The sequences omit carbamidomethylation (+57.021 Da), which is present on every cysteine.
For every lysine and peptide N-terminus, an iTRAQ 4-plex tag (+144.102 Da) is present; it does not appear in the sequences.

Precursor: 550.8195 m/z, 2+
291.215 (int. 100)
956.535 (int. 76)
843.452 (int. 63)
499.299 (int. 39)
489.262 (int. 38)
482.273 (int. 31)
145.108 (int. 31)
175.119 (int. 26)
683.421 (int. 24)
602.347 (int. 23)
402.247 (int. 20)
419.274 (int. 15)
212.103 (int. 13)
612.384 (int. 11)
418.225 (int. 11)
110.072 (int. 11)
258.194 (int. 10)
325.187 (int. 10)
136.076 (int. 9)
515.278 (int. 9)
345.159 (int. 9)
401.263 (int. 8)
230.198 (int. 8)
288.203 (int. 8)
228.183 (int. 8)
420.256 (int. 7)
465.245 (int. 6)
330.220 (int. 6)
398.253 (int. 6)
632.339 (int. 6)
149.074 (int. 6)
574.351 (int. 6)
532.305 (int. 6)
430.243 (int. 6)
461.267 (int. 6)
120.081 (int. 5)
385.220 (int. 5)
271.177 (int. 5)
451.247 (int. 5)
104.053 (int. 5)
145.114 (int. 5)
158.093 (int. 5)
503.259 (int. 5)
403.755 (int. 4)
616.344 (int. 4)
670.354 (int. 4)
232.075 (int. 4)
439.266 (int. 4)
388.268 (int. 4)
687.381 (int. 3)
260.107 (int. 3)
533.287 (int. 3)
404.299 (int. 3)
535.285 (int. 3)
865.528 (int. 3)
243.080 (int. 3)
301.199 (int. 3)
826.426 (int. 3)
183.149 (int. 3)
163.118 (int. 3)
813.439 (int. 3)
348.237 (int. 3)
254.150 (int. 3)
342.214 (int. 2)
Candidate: LCAIPNLR (0.99)
Modified residues: only the fixed ones
Calculated monoisotopic mass: 1099.6294 Da
Mass error: -4.5 ppm
Backbone bonds with an ion: 7 of 7
Protein: Albumin (Alb, P07724)
Protein positions: 98-105
Observed mass: 1099.624 Da
Residues whose order the peaks leave open: none
Interpreted peaks: 175.119 [y1], 288.203 [y2], 402.247 [y3], 499.299 [y4], 612.384 [y5], 683.421 [y6], 342.214 [y6++], 843.452 [y7], 258.194 [b1], 418.225 [b2], 489.262 [b3], 602.347 [b4], 813.439 [b6], 158.093 [y1-NH3], 271.177 [y2-NH3], 385.220 [y3-NH3], 482.273 [y4-NH3], 826.426 [y7-NH3], 230.198 [a1], 461.267 [a3], 574.351 [a4], 212.103 [int PN], 232.075 [int CA], 325.187 [int IPN], 345.159 [int CAI], 145.108 [cleaved tag]

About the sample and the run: Species of origin: Mus musculus. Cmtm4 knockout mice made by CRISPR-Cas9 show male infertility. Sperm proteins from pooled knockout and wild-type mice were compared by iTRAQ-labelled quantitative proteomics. The sample: material: sperm; itraq mix: Cmtm4 knockout and wild type. The peptides come from proteins digested with trypsin. The mass spectrometer was Q Exactive.